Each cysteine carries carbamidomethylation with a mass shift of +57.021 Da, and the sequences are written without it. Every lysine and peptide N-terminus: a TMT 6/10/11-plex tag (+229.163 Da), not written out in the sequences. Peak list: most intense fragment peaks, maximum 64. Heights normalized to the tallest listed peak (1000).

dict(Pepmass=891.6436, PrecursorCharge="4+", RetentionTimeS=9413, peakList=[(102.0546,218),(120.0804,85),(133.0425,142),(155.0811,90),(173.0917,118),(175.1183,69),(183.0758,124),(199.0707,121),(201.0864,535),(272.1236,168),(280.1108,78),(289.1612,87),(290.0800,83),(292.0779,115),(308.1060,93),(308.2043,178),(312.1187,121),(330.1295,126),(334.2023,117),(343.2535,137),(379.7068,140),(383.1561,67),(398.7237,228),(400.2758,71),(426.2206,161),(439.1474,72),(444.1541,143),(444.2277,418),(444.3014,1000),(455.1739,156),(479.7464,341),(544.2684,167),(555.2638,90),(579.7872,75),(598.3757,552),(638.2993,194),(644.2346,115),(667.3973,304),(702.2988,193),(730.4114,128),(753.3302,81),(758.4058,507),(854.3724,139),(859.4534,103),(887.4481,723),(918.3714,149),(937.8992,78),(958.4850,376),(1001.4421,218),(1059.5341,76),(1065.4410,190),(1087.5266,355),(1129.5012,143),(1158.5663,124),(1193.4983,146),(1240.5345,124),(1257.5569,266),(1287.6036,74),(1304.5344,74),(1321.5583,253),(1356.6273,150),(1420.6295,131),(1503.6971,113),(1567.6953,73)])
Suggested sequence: LTPGCEAEAEAEAMCFFVQQFTDM(ox)EHNR
Confidence in the match: almost certain, 99%
Alternative assignments: nothing close
Intensity explained: 81%
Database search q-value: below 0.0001
Species: Felis catus
Neutral mass: 3562.545 Da
Peak labels: 102.0546 is imm. E, 120.0804 is imm. F, 133.0425 is imm. C(cam), 155.0811 is int(PG), 173.0917 is int(EA-CO), 175.1183 is y1+, 183.0758 is int(EA-H2O), 201.0864 is int(EA), 272.1236 is int(AEA), 280.1108 is int(CF-CO), 289.1612 is y2+, 290.0800 is int(CE), 292.0779 is int(MC), 308.1060 is int(CF), 312.1187 is int(EAE-H2O), 330.1295 is int(EAE), 343.2535 is b1+, 426.2206 is y3+, 439.1474 is int(MCF), 444.1541 is int(PGCE), 444.3014 is b2+, 455.1739 is int(CFF), 555.2638 is y4+, 598.3757 is b4+, 638.2993 is y5-CH4SO+, 644.2346 is int(PGCEAE), 702.2988 is y5+, 730.4114 is a5+, 753.3302 is y6-CH4SO+, 758.4058 is b5+, 854.3724 is y7-CH4SO+, 859.4534 is a6+, 887.4481 is b6+, 918.3714 is y7+, 937.8992 is y14++, 958.4850 is b7+, 1001.4421 is y8-CH4SO+, 1059.5341 is a8+, 1065.4410 is y8+, 1087.5266 is b8+, 1129.5012 is y9-CH4SO+, 1158.5663 is b9+, 1193.4983 is y9+, 1257.5569 is y10-CH4SO+, 1287.6036 is b10+, 1304.5344 is y10-NH3+, 1321.5583 is y10+, 1356.6273 is y11-CH4SO+, 1420.6295 is y11+, 1503.6971 is y12-CH4SO+, 1567.6953 is y12+

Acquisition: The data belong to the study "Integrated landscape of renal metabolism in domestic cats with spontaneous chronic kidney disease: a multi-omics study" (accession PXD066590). The analysed material came from Felis catus. Sample conditions: material: kidney medulla. Digestion enzyme: trypsin. Data were collected on Orbitrap Fusion Lumos.